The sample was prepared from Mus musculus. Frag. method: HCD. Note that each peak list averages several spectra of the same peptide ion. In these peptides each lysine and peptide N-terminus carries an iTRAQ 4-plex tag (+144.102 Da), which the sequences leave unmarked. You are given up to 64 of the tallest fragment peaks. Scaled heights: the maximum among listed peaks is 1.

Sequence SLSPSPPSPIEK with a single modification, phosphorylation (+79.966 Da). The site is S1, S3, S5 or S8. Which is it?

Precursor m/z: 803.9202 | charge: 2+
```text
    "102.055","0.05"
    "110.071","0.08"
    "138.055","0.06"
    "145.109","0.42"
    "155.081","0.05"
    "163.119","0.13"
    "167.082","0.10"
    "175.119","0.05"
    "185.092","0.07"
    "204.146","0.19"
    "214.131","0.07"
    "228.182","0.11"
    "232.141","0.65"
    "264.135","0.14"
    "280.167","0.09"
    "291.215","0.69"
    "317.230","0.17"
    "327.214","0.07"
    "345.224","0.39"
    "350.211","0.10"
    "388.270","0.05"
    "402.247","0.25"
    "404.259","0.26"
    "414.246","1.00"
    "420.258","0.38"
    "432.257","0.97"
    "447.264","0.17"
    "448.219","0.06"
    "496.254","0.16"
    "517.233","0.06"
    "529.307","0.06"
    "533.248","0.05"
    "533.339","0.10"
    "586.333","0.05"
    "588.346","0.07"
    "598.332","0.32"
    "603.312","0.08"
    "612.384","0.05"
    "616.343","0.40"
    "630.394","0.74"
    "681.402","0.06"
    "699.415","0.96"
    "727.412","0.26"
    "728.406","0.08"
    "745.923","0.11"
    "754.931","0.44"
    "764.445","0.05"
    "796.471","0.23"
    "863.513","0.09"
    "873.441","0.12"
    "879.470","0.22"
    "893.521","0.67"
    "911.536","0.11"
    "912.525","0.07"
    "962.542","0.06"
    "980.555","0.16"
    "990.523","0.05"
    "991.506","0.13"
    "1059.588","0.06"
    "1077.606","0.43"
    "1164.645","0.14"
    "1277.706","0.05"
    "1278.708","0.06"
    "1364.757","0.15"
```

The residue carrying it is S8: SLSPSPPS[Phospho]PIEK. y7++ at 496.254, b5 at 616.343 and y7 at 991.506 can be explained by S8 but not by S5. Putting the modification on S8 matches b3 at 432.257, y7++ at 496.254 and b5 at 616.343; putting it on S3 does not. Fits S8, not S1: b1 at 232.141, b3 at 432.257 and b5 at 616.343.

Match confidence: 0.99
Annotated peaks: 102.055 immonium E, 145.109 intact tag, 167.082 SP-H2O internal, 185.092 SP internal, 204.146 a1, 232.141 b1, 291.215 y1, 317.230 a2, 327.214 b2-H2O, 345.224 b2, 402.247 y2-H2O, 404.259 a3, 414.246 b3-H2O, 420.258 y2, 432.257 b3, 447.264 y7-H3PO4++, 496.254 y7++, 529.307 b4, 533.339 y3, 588.346 a5, 598.332 b5-H2O, 612.384 y4-H2O, 616.343 b5, 630.394 y4, 699.415 y5-H3PO4, 754.931 p-H3PO4++, 796.471 y6-H3PO4, 879.470 b8-H3PO4, 893.521 y7-H3PO4, 980.555 y8-H3PO4, 991.506 y7, 1077.606 y9-H3PO4, 1164.645 y10-H3PO4, 1277.706 y11-H3PO4, 1278.708 y11-H3PO4 isotope